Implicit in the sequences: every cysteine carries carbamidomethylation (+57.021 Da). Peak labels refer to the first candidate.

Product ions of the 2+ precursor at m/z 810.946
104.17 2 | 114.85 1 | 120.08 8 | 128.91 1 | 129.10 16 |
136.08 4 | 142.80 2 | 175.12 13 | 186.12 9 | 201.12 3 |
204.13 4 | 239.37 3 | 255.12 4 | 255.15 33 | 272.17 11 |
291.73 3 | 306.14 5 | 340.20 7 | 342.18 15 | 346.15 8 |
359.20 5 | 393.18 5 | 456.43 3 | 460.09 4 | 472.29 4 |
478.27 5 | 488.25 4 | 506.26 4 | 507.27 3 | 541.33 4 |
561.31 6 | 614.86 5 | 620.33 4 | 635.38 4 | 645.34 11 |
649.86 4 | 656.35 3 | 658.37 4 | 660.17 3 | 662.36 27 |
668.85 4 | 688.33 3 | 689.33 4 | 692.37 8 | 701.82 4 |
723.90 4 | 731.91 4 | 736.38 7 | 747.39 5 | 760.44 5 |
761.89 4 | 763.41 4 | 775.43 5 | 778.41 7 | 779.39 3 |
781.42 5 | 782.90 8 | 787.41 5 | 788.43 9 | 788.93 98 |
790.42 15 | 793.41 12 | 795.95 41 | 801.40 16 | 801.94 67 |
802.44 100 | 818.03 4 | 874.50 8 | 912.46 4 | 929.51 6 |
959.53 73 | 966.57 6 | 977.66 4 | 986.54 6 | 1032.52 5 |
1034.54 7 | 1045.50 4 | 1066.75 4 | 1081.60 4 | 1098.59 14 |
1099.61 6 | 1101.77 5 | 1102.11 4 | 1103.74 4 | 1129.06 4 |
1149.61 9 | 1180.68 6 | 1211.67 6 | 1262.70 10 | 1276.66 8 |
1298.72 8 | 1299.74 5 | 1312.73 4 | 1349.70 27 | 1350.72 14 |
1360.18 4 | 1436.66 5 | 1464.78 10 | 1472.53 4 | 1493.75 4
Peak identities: Imm-F (120.08) | Imm-Y (136.08) | y1+ (175.12) | SI internal (201.12) | y2-NH3+ (255.15) | y2+ (272.17) | b3+ (306.14) | y3-NH3+ (342.18) | y3+ (359.20) | b4+ (393.18) | y4+ (472.29) | a5+ (478.27) | b5-H2O+ (488.25) | b5+ (506.26) | y11++ (614.86) | b6-NH3+ (645.34) | y12-NH3++ (649.86) | y12++ (658.37) | b6+ (662.36) | y6+ (692.37) | b14++ (723.90) | y13++ (731.91) | y14++ (760.44) | y7+ (763.41) | parent-H2O++ (801.94) | parent-NH3++ (802.44) | b9+ (929.51) | y9+ (959.53) | b10+ (986.54) | y10-NH3+ (1098.59) | b11+ (1149.61) | y11-NH3+ (1211.67) | b12+ (1262.70) | y12-NH3+ (1298.72) | b13+ (1349.70)
Peptide call: TGFSIRPVAGYLSPR, 99%
Mods: none | Molecular formula: C74H117N21O20 | Calculated mass: 1619.8784 Da | Bonds covered: 13 of 14 | Neutral mass: 1619.877 Da

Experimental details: The sample: run type: standard. Fragmentation method: HCD. No biological sample was used; the peptides were synthesised.